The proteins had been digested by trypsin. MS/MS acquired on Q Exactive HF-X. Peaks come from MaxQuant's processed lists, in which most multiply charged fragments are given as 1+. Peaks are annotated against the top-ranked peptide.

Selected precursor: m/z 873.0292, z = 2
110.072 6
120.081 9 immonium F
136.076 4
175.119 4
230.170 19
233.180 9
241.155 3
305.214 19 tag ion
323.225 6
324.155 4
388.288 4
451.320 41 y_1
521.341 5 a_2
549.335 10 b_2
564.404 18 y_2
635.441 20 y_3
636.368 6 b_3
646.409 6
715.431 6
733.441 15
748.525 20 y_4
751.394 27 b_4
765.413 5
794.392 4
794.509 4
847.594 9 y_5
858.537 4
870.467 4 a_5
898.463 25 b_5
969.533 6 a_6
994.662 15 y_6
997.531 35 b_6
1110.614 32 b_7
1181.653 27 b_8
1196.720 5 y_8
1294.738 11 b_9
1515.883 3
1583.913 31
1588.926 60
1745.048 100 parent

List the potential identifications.
[TMTpro]-PFSDFVLALK[TMTpro]
Probability: 99%

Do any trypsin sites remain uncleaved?
Zero missed sites.

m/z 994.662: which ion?
That peak, m/z 994.662, is y_6: the last 6 residues (FVLALK), charge 1+.

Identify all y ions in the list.
y1, y2, y3, y4, y5, y6 and y8.